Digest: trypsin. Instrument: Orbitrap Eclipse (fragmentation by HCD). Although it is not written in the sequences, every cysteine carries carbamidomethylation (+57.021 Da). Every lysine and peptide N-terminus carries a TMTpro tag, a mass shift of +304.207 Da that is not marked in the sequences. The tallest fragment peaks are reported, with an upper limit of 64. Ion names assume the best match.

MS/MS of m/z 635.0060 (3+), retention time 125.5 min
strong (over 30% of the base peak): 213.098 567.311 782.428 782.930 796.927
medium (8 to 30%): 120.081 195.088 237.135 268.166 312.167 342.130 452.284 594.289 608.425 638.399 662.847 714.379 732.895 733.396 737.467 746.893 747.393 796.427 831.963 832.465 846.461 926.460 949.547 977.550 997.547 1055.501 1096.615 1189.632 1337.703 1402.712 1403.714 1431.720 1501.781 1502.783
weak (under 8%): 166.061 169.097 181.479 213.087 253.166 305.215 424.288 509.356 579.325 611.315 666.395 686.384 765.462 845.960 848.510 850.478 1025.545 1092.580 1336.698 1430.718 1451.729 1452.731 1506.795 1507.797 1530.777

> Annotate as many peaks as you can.
y(2) +HG = 213.098; y(3) +V = 312.167; y(6) +PAV = 579.325; y(8) +LR = 848.510; y(9) +E = 977.550; y(10) +D = 1092.580; y(11) +P = 1189.632; y(12) +F = 1336.698; y(13) +D = 1451.729; b(1) +F = 452.284; b(2) +D = 567.311; b(3) +F = 714.379; b(5) +PD = 926.460; b(6) +E = 1055.501; b(8)++ +LR = 662.847; b(10)++ +PA = 746.893; b(11)++ +V = 796.427; b(12)++ +V = 845.960; y(2)-H2O = 195.088; a(1) = 424.288; a(3) = 686.384; internal PA = 169.097; internal PD = 213.087; internal VH = 237.135; internal PAV = 268.166; internal PDE = 342.130; internal PDELR = 611.315; immonium F = 120.081; whole tag = 305.215; b(10)++ iso1 = 747.393; b(11)++ iso1 = 796.927; b(12)++ iso1 = 846.461; y(12) iso1 = 1337.703; y(13) iso1 = 1452.731

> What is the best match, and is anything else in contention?
FDFPDELRPAVVHG (99%)

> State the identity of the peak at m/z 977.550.
Ion: y(9). m/z: 977.550. Corresponds to the last 9 residues (ELRPAVVHG), charge 1+.

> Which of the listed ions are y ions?
y2, y3, y6, y8, y9, y10, y11, y12 and y13.

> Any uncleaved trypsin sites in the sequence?
Zero.